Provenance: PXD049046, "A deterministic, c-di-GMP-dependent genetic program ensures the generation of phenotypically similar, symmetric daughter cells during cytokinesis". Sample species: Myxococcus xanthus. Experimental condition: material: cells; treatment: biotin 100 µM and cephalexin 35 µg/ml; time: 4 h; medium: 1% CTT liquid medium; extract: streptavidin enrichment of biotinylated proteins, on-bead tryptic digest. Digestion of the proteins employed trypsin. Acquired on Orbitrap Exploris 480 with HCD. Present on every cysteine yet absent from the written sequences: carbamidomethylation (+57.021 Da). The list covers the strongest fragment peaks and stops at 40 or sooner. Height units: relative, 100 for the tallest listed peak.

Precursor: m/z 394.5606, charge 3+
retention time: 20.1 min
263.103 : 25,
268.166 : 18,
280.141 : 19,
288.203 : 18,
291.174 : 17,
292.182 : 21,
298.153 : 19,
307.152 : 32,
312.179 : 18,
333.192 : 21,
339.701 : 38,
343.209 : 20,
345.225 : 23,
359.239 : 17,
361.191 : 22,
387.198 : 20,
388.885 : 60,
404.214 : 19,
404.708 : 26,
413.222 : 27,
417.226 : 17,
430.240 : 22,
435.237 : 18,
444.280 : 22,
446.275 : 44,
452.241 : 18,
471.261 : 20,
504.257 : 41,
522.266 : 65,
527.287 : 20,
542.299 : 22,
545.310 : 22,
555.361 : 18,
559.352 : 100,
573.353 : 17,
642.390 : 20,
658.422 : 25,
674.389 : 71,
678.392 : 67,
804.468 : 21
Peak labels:
- y4, 444.280
- y5^2 +H, 291.174
- y6 +P, 678.392
- y6^2, 339.701
- y9^2 +FDI, 527.287
- b7^2, 413.222
- b6-17^2, 361.191
- b7-18^2, 404.214
- b7-17^2, 404.708
- p-17^3, 388.885
- IPHS internal, 435.237
Candidate sequences:
1) KFDIPHSLPK (confidence 95%)
Modifications: none
Elemental formula: C56H88N14O14
Theoretical neutral mass: 1180.6604 Da
Precursor error: -0.4 ppm
Explained intensity: 29%
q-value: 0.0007
Observed mass: 1180.660 Da